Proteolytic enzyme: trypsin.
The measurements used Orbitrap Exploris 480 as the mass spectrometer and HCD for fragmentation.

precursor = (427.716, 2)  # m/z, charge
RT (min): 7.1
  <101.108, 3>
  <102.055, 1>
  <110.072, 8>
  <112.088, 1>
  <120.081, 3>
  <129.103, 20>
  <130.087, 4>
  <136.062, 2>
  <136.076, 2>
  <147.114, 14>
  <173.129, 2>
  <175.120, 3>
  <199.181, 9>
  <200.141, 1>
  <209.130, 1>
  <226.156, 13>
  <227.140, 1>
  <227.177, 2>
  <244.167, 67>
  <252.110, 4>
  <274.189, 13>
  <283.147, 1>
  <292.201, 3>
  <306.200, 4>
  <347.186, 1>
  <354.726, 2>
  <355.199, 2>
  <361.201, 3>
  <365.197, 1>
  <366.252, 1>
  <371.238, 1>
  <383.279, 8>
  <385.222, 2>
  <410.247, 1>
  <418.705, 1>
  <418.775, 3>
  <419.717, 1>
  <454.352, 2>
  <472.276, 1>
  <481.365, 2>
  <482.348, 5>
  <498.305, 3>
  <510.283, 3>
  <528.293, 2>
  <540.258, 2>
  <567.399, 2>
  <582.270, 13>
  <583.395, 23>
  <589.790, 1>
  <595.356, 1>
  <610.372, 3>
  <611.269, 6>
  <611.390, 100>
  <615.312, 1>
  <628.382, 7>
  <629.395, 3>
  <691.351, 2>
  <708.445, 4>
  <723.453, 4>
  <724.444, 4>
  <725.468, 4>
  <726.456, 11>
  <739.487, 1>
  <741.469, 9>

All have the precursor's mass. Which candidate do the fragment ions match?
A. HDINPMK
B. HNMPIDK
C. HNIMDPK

Candidate C: HNIMDPK. For the b and y ions, the match counts are 1 for A, 3 for B and 5 for C.

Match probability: 90%
Fragment matches: imm(K) (101.108) | imm(H) (110.072) | y1-H2O (129.103) | y1-NH3 (130.087) | y1 (147.114) | y2-H2O (226.156) | y2-NH3 (227.140) | y2 (244.167) | b2 (252.110) | b3-H2O (347.186) | b3 (365.197) | b5 (611.269)